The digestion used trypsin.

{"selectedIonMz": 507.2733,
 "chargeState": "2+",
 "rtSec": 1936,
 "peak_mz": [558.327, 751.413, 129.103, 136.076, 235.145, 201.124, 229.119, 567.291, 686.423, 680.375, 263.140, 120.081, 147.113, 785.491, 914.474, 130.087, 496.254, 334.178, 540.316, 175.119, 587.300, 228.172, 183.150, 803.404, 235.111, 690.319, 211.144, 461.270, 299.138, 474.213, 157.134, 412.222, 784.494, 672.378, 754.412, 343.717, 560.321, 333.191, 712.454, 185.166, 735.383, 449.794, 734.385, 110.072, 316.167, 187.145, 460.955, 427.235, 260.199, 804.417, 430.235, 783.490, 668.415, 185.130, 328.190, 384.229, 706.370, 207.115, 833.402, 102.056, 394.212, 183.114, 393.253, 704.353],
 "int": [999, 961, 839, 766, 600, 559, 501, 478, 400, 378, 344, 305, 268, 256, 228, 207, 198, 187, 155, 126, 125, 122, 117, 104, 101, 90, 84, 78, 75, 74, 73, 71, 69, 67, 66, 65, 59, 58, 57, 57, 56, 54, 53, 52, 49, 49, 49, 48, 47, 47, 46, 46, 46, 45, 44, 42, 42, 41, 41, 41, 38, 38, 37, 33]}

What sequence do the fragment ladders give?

The neutral mass is 1012.532 Da for the 2+ precursor at m/z 507.2733.

We read the y series from the C-terminus, starting from water plus a proton (19.018):
y1 175.119: +156.101 = R
y3 333.191: +158.072 = a gap that may be A + S, or G + T (this step gives no order)
y4 496.254: +163.063 = Y
y5 567.291: +71.037 = A
y6 680.375: +113.084 = L/I
y7 751.413: +71.038 = A
y8 914.474: +163.061 = Y
Remaining mass between the last y ion and MH+: 99.07 = V

b ions, from the N-terminus, starting at a proton (1.007):
b2 263.140: +262.133 = a gap that may be V + Y (this step gives no order)
b3 334.178: +71.038 = A

Together the steps give VYALAY(158.072 Da)R, with each open stretch written as its mass. I and L are not distinguished.

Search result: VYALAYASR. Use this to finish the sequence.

158.072: AS, 158.069 by calculation
Total: 1012.534 Da calculated, 1012.532 Da from the precursor.

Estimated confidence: confident, 99%
What each peak is: [(136.08, "imm Y"), (175.12, "y1"), (235.15, "a2"), (263.14, "b2"), (316.17, "b3-18"), (333.19, "y3"), (334.18, "b3"), (496.25, "y4"), (567.29, "y5"), (680.38, "y6"), (734.39, "b7-18"), (751.41, "y7"), (914.47, "y8")]
Likely interfering peptide: REMGLFANVRPVK, charge 3, m/z 506.29; its peaks: y1 147.11, b4 474.21, b5 587.30, y6 712.45, y7 783.49